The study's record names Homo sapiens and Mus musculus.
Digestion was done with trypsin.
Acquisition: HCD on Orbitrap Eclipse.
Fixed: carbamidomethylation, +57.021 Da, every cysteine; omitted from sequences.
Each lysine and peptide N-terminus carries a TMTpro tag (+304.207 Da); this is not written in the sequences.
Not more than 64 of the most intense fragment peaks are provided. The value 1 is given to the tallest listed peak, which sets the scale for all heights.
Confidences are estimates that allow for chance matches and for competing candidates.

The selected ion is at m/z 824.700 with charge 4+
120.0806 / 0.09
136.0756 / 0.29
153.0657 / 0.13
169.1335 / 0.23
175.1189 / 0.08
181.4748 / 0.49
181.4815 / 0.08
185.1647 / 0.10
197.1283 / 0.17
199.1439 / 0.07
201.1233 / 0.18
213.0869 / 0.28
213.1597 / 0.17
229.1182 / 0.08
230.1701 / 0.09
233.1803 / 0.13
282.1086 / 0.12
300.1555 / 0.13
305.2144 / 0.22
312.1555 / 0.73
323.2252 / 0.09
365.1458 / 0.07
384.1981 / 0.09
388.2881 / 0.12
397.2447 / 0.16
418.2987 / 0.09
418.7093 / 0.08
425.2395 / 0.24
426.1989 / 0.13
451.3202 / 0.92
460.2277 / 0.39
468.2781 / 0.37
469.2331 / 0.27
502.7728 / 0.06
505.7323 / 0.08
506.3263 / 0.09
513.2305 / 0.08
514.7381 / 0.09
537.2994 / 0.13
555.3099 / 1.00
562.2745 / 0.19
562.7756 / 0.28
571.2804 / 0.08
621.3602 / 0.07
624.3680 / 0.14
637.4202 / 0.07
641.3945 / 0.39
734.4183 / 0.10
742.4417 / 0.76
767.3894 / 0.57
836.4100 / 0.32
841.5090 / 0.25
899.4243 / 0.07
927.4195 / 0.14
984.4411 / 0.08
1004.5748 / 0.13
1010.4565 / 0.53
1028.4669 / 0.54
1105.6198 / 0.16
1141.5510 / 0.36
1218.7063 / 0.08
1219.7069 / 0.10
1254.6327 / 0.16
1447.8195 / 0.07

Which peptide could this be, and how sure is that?
YSPDCTIIVVSNPVDILTYVTW[Trp->Kynurenin]K (high)

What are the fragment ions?
m/z 451.3202: y1
m/z 641.3945: y2
m/z 742.4417: y3
m/z 841.5090: y4
m/z 1004.5748: y5
m/z 1105.6198: y6
m/z 1218.7063: y7
m/z 468.2781: b1
m/z 555.3099: b2
m/z 767.3894: b4
m/z 927.4195: b5
m/z 1028.4669: b6
m/z 1141.5510: b7
m/z 1254.6327: b8
m/z 537.2994: b2-H2O
m/z 1010.4565: b6-H2O
m/z 624.3680: a3
m/z 899.4243: a5
m/z 169.1335: int. PV-CO
m/z 185.1647: int. IV-CO
m/z 197.1283: int. PV
m/z 199.1439: int. VV
m/z 201.1233: int. VT
m/z 213.0869: int. PD
m/z 213.1597: int. IV
m/z 229.1182: int. DI
m/z 312.1555: int. PVD
m/z 425.2395: int. PVDI
m/z 426.1989: int. NPVD
m/z 136.0756: imm Y
m/z 305.2144: cleaved tag
m/z 1219.7069: y7 iso1

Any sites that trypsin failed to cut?
Count: 0.

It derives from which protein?
L-lactate dehydrogenase B chain (Ldhb, P16125, Mus musculus), residues 128 to 150.

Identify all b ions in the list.
b1, b2, b4, b5, b6, b7 and b8.